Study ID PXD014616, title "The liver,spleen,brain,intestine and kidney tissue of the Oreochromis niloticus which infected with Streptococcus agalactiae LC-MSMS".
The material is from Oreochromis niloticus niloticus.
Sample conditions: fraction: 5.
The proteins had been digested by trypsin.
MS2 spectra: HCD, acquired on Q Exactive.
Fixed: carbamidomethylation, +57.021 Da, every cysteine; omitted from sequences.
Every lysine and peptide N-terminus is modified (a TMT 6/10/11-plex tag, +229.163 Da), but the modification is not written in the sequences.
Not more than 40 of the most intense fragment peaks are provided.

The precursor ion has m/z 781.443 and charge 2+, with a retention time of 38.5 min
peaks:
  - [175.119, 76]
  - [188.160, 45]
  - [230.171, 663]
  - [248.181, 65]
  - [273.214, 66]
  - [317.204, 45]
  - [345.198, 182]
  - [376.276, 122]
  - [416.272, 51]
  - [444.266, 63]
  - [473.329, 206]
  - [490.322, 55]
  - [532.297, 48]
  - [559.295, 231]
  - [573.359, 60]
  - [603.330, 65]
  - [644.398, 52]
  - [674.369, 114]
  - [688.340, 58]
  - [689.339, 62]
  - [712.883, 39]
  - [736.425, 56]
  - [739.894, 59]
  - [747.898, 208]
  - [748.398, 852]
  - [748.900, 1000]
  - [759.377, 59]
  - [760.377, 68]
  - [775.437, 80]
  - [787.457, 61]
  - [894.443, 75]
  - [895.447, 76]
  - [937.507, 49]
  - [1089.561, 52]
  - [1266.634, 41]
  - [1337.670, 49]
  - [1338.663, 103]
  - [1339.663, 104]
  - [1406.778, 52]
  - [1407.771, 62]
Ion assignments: [(376.276, "y1"), (473.329, "y2"), (644.398, "y4"), (775.437, "y5"), (317.204, "b1"), (532.297, "b3"), (603.330, "b4"), (674.369, "b5"), (787.457, "b6"), (1089.561, "b9"), (230.171, "cleaved tag")]
Interpretation: STNAAIMGNPK (prob. 99%)
Theoretical neutral mass: 1560.8700 Da | Matched intensity: 28% | Bond coverage: 8 of 10 | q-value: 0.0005 | Order taken from the database: T2-N3, G8-N9